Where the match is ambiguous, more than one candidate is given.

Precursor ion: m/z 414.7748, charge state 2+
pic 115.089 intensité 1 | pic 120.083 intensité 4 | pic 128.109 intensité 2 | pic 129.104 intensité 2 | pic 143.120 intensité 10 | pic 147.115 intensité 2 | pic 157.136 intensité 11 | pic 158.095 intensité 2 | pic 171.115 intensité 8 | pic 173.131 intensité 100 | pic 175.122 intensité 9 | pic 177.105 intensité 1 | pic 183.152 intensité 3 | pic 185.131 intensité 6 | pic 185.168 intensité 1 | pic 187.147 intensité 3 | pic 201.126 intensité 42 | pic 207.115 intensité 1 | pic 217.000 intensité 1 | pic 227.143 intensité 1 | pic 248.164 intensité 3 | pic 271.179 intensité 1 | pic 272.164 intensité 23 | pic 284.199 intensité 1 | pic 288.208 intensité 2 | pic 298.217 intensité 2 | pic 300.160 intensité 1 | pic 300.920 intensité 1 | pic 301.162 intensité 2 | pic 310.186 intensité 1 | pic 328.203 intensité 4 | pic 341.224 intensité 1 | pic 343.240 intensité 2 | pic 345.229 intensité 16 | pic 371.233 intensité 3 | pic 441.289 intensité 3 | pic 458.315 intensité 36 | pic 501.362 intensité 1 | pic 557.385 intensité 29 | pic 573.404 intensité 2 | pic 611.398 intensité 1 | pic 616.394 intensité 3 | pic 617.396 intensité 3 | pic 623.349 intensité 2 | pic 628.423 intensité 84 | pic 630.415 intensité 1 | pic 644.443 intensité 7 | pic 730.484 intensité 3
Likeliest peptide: SLAVIGLR
Match probability: 99%
Other candidates: none
PTMs: none
Formula: C37H69N11O10
Precursor mass error: +14.7 ppm
Explained intensity: 88%
Cleavages seen: 6 of 7
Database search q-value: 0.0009
From protein: histidine kinase (kdpD, A0A1D2KNF9)
Position in protein: 614-621
Organism: Brochothrix thermosphacta
Neutral mass: 827.535 Da
Stretches of unproven order: S1-L2
Assigned peaks:
a2: 173.131
y6: 628.423
b2: 201.126
y4: 458.315
y5: 557.385
b3: 272.164
y3: 345.229
int LA-CO: 157.136
int AV-CO: 143.120
y1: 175.122
int AV: 171.115
int LA: 185.131
y3-NH3: 328.203
y4-NH3: 441.289
b4: 371.233
y1-NH3: 158.095
a4: 343.240
y2: 288.208
y2-NH3: 271.179
int LAV: 284.199
int AVIG: 341.224
y6-NH3: 611.398

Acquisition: Experimental condition: material: bacterial cells; medium: meat simulation medium; time: exponential growth phase. The proteins had been digested by trypsin. Mass spectrometer Q Exactive HF-X, fragmentation HCD.